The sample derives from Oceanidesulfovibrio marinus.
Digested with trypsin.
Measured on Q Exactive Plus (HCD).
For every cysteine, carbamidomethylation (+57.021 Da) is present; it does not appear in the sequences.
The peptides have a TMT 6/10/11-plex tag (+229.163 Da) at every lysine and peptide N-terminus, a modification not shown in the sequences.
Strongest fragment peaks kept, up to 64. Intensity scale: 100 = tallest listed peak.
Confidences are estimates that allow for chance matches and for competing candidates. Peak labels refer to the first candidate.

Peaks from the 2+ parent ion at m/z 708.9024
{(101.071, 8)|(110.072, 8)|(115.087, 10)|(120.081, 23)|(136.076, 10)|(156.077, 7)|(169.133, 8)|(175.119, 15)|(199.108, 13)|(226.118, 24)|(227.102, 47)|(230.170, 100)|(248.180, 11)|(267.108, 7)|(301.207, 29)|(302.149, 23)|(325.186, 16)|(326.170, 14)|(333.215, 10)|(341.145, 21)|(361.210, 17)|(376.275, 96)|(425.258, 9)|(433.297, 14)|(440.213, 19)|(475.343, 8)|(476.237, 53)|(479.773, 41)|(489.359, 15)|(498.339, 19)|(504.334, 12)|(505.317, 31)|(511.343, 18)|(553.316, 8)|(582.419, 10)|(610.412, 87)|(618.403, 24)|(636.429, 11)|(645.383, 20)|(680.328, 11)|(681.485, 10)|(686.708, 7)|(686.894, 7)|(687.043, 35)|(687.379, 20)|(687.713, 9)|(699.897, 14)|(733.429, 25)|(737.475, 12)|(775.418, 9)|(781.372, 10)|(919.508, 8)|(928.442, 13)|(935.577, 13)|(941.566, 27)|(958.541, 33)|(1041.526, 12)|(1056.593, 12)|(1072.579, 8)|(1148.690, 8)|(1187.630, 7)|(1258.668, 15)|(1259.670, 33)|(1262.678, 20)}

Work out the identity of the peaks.
376.275  y1
489.359  y2
636.429  y3
737.475  y4
941.566  y6
1056.593  y7
361.210  b1
476.237  b2
680.328  b4
781.372  b5
928.442  b6
1041.526  b7
333.215  a1
699.897  precursor-H2O(2+)
120.081  imm(F)
230.170  intact tag

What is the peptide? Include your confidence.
{"MDGFTFIK": "very strong"}